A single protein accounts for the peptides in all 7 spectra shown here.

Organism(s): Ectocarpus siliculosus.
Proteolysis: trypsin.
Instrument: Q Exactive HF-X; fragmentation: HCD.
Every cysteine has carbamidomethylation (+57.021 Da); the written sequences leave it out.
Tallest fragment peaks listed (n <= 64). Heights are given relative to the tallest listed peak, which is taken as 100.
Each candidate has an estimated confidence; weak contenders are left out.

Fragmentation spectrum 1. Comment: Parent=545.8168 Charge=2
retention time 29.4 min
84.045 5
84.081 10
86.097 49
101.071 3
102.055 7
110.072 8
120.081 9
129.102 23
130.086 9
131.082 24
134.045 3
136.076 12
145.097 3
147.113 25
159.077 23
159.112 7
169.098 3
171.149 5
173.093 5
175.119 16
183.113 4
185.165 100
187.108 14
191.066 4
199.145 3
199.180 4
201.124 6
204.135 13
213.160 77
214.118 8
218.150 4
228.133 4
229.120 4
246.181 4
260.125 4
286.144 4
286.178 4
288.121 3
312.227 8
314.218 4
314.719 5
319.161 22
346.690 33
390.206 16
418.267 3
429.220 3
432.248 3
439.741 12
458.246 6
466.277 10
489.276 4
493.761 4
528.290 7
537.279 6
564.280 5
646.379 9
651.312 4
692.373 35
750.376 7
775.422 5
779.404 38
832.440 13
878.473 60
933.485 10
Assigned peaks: 84.045 = imm E-H2O; 84.081 = imm K-NH3; 86.097 = imm L/I; 102.055 = imm E; 129.102 = y1-H2O; 130.086 = y1-NH3; 136.076 = imm Y; 147.113 = y1; 159.112 = internal VS-CO; 169.098 = internal VS-H2O; 171.149 = internal VV-CO; 185.165 = a2; 187.108 = internal VS; 199.145 = internal VV; 213.160 = b2; 286.178 = internal VVS; 312.227 = b3; 346.690 = y5++; 390.206 = y6++; 439.741 = y7++; 466.277 = y3; 489.276 = y8++; 692.373 = y5; 779.404 = y6; 878.473 = y7
Proposed sequence: LVVSPEYRK, probability 0.99
Probable second peptide in the scan: SATGEVETAVK (2+, m/z 546.28): 159.077 = b2; 246.181 = y2; 260.125 = b3; 418.267 = y4; 646.379 = y6; 775.422 = y7; 832.440 = y8; 933.485 = y9

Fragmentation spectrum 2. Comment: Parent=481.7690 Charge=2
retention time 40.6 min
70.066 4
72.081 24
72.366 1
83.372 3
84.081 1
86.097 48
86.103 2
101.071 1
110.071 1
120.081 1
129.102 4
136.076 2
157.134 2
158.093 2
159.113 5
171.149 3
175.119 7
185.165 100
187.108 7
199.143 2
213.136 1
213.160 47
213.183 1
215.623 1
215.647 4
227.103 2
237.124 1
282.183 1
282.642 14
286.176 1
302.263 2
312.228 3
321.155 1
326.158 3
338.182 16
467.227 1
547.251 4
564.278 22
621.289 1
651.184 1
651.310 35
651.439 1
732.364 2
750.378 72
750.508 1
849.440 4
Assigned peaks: 70.066 = imm P; 72.081 = imm V; 86.097 = imm L/I; 136.076 = imm Y; 158.093 = y1-NH3; 159.113 = internal VS-CO; 171.149 = internal VV-CO; 175.119 = y1; 185.165 = a2; 187.108 = internal VS; 199.143 = internal VV; 213.160 = b2; 227.103 = internal PE; 282.642 = y4++; 286.176 = internal VVS; 312.228 = b3; 321.155 = y2-NH3; 326.158 = y5++; 338.182 = y2; 467.227 = y3; 547.251 = y4-NH3; 564.278 = y4; 651.310 = y5; 732.364 = y6-H2O; 750.378 = y6; 849.440 = y7
Proposed sequence: LVVSPEYR, probability 0.99

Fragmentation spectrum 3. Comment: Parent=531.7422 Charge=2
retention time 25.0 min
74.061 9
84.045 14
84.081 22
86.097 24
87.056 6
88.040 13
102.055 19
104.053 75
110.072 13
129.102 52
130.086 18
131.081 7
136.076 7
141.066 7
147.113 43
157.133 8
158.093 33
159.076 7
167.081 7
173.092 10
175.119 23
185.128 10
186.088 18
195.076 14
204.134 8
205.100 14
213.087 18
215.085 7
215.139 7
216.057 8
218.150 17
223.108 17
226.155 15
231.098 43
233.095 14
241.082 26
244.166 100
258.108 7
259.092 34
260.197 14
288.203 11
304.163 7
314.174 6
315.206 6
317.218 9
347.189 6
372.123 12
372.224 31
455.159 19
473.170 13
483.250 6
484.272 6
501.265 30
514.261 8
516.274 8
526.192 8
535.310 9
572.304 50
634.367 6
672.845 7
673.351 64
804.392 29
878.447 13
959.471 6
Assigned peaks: 74.061 = imm T; 84.045 = imm E-H2O; 84.081 = imm K-NH3; 102.055 = a1; 104.053 = imm M; 129.102 = y1-H2O; 130.086 = y1-NH3; 147.113 = y1; 173.092 = internal TA; 205.100 = internal MT-CO; 215.085 = internal MT-H2O; 226.155 = y2-H2O; 231.098 = a2; 233.095 = internal MT; 241.082 = b2-H2O; 244.166 = y2; 258.108 = internal AEG; 259.092 = b2; 315.206 = y3; 372.123 = b3-H2O; 372.224 = y4; 473.170 = b4-H2O; 501.265 = y5; 572.304 = y6; 673.351 = y7; 804.392 = y8
Proposed sequence: EEMTAEGAPK, probability 0.99

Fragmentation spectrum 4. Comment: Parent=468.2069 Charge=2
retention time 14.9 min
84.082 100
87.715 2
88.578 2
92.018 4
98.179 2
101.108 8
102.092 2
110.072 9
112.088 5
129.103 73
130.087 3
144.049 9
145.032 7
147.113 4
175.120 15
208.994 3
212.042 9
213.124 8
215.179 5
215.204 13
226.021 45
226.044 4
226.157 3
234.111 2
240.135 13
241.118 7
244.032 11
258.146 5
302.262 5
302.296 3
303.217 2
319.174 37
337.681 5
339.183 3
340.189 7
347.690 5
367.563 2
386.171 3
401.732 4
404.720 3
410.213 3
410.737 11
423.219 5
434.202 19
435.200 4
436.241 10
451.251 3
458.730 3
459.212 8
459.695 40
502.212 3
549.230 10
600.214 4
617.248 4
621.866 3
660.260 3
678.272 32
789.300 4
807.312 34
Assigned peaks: 84.082 = imm K-NH3; 101.108 = a1; 112.088 = imm R-NH3; 175.120 = y1; 240.135 = b2-H2O; 241.118 = b2-NH3; 258.146 = b2; 319.174 = y3; 434.202 = y4; 459.695 = p-NH3++; 502.212 = b4; 549.230 = y5; 600.214 = b5-NH3; 617.248 = b5; 660.260 = y6-H2O; 678.272 = y6; 789.300 = y7-H2O; 807.312 = y7
Proposed sequence: KEEDDGSR, probability 0.99

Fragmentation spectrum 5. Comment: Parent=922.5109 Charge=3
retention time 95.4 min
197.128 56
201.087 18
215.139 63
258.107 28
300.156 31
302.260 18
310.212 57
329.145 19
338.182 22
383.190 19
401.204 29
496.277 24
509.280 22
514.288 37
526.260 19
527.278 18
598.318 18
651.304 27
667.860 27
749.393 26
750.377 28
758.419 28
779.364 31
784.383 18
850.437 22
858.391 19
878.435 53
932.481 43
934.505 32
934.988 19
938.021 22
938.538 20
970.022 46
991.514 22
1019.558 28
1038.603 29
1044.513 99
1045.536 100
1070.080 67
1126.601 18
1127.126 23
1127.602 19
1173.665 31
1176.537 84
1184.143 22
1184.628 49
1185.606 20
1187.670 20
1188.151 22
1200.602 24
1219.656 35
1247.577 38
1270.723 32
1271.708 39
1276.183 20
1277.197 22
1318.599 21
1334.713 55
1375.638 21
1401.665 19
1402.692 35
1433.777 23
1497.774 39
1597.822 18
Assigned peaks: 197.128 = b2-H2O; 215.139 = b2; 300.156 = internal LAD; 310.212 = b3-H2O; 338.182 = y2; 401.204 = internal TLAD; 496.277 = b5-H2O; 514.288 = b5; 651.304 = y5; 667.860 = y11++; 749.393 = y12++; 750.377 = y6; 934.505 = y16++; 938.021 = y17-CH4SO++; 970.022 = y17++; 1019.558 = y18++; 1070.080 = y19++; 1173.665 = y10-CH4SO; 1184.143 = y21++; 1219.656 = y22++; 1270.723 = y11-CH4SO; 1276.183 = y23++; 1334.713 = y11; 1433.777 = y12-CH4SO; 1497.774 = y12
Proposed sequence: ITLADITVASALVYPM(ox)KLVVSPEYR, probability 0.99

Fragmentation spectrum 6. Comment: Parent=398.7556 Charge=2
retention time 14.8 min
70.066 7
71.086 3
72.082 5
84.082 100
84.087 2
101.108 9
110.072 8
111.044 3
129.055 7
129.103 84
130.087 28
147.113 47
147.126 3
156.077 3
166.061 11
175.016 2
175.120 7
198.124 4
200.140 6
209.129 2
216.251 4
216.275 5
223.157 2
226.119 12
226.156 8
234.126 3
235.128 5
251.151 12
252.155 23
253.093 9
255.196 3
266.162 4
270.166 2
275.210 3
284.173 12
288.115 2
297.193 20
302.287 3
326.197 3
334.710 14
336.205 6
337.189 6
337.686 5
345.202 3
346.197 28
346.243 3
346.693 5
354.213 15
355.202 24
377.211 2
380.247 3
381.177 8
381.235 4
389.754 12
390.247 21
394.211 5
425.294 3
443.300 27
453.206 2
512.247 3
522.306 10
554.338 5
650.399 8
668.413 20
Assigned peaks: 70.066 = imm P; 84.082 = imm K-NH3; 101.108 = a1; 129.103 = y1-H2O; 130.087 = y1-NH3; 147.113 = y1; 209.129 = b2-NH3; 226.156 = b2; 275.210 = y2; 297.193 = internal PAK; 326.197 = y6-NH3++; 334.710 = y6++; 336.205 = b3-H2O; 337.189 = b3-NH3; 346.243 = y3; 354.213 = b3; 389.754 = p-H2O++; 390.247 = p-NH3++; 394.211 = internal PQPA; 443.300 = y4; 522.306 = b5; 650.399 = b6; 668.413 = y6
Proposed sequence: KPQPAKK, probability 0.99

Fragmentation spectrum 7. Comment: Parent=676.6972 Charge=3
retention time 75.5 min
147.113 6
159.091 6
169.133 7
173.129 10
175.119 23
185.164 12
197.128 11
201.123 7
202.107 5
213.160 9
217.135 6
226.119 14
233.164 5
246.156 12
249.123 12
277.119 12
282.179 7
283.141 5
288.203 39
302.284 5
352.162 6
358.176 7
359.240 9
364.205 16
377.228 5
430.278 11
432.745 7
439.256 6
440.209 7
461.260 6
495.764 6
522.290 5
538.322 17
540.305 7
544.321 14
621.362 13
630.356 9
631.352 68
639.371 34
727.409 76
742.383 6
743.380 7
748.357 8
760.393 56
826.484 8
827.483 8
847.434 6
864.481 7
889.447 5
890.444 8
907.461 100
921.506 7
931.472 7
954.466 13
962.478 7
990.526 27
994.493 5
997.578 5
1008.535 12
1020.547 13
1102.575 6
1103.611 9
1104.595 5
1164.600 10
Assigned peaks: 169.133 = a2; 173.129 = internal SI-CO; 175.119 = y1; 185.164 = internal VL-CO; 197.128 = b2; 201.123 = internal SI; 213.160 = internal VL; 226.119 = internal PQ; 246.156 = y2; 249.123 = internal FE-CO; 277.119 = internal FE; 283.141 = internal PQG; 359.240 = y3; 430.278 = y4; 439.256 = internal PVLE; 538.322 = b5; 540.305 = internal PVLET; 544.321 = y5; 621.362 = b6-H2O; 631.352 = y6; 639.371 = b6; 742.383 = y7-H2O; 760.393 = y7; 864.481 = b8; 889.447 = y8-H2O; 890.444 = y8-NH3; 907.461 = y8; 921.506 = b9; 990.526 = b10-H2O; 1008.535 = b10; 1020.547 = y9; 1103.611 = b11-H2O; 1104.595 = b11-NH3; 1164.600 = y11
Proposed sequence: VPVLETPQGSIFESNAIAR, probability 0.99

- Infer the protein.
  Eukaryotic elongation factor-1 B gamma (EEF1Bgamma, D7G6C4).

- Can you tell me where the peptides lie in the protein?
  VPVLETPQGSIFESNAIAR (53-71), ITLADITVASALVYPMKLVVSPEYR (155-179), LVVSPEYR (172-179), LVVSPEYRK (172-180), EEMTAEGAPK (210-219), KPQPAKK (226-232), KEEDDGSR (241-248).

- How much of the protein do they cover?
  70 of 420 residues (17%).